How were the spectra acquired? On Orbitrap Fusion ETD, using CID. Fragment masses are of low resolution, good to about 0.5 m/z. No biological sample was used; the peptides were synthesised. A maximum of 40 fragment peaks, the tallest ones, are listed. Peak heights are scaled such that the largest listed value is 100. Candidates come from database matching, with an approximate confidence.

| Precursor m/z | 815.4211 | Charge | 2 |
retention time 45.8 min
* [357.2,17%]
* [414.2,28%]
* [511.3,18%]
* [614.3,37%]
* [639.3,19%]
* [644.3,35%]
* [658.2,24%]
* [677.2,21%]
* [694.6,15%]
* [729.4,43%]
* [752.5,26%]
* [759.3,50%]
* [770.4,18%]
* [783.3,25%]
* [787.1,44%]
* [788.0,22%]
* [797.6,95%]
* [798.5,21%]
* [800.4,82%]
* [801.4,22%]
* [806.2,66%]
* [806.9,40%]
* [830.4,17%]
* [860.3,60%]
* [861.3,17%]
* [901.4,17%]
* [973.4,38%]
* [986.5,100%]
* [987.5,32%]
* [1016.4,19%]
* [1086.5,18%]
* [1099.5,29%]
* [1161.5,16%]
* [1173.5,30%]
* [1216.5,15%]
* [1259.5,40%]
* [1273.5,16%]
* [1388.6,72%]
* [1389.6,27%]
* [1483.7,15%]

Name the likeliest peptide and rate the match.
LQEC[+57.0215]LWADSLGPLK [99%]

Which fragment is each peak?
y3 357.2, y4 414.2, y6 614.3, b5 644.3, y7 729.4, y13++ 759.3, y8-NH3 783.3, y8 800.4, y8 iso1 801.4, p-H2O++ 806.2, b6 830.4, b7 901.4, y9 986.5, y9 iso1 987.5, b8 1016.4, b9-NH3 1086.5, y10 1099.5, b10 1216.5, y11 1259.5, b11 1273.5, y12 1388.6, y12 iso1 1389.6, b13 1483.7

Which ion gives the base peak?
mz=986.5; ion=y9; description=the last 9 residues (WADSLGPLK), charge 1+

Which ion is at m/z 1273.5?
Assignment for m/z 1273.5: b11, i.e. the first 11 residues (LQECLWADSLG), charge 1+.

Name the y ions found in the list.
y3, y4, y6, y7, y8, y9, y10, y11, y12 and y13.

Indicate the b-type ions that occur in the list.
b5, b6, b7, b8, b10, b11 and b13.